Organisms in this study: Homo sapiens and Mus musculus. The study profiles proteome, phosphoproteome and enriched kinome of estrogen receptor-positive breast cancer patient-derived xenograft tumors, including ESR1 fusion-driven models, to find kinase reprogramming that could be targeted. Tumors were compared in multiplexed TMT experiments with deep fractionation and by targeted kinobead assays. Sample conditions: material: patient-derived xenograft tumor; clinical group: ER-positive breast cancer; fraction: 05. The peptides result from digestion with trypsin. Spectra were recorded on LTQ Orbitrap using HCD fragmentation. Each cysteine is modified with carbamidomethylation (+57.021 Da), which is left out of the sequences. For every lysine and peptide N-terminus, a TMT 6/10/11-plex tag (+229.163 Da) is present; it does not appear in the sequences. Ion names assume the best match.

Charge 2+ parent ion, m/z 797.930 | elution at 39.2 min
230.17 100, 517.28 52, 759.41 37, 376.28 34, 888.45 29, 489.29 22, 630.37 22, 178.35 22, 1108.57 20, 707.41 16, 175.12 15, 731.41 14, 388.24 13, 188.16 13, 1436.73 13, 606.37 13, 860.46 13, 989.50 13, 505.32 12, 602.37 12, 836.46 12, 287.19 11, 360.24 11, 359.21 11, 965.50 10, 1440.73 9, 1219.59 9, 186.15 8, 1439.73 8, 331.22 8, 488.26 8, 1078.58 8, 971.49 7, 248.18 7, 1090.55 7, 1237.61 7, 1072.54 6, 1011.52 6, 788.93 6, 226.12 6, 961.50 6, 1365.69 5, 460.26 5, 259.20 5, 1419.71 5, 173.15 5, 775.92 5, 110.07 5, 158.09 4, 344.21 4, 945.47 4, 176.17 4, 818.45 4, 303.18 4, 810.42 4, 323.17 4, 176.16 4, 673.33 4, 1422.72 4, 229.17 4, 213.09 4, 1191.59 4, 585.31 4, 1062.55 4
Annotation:
| m/z | ion |
|---|---|
| 230.17 | cleaved tag |
| 259.20 | a1 |
| 287.19 | b1 |
| 360.24 | a2 |
| 376.28 | y1 |
| 388.24 | b2 |
| 489.29 | a3 |
| 505.32 | y2 |
| 517.28 | b3 |
| 602.37 | a4 |
| 606.37 | y3 |
| 630.37 | b4 |
| 707.41 | y4 |
| 731.41 | a5 |
| 759.41 | b5 |
| 788.93 | prec-H2O++ |
| 818.45 | y5-H2O |
| 836.46 | y5 |
| 860.46 | a6 |
| 888.45 | b6 |
| 961.50 | a7 |
| 965.50 | y6 |
| 971.49 | b7-H2O |
| 989.50 | b7 |
| 1062.55 | a8 |
| 1072.54 | b8-H2O |
| 1078.58 | y7 |
| 1090.55 | b8 |
| 1191.59 | a9 |
| 1219.59 | b9 |
Likeliest peptide: GTELEETTEK
How sure: near certain, 99%
Chemical formula: C62[13C]8H117N13[15N]2O26
Calculated monoisotopic mass: 1593.8503 Da
Bond coverage: 9 of 9
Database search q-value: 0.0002
Protein: Apolipoprotein B receptor (Apobr, Q8VBT6)
Protein positions: 679-688
Species: Mus musculus
Observed mass: 1593.845 Da
Order taken from the database: none
Further peaks fit a co-eluting peptide: EEPPQLSGPEAGR, 2+, precursor 798.42. Ions: y1 175.12, y3 303.18, b2 488.26, b3 585.31, y7 673.33, b5 810.42, y10 1011.52, y11 1108.57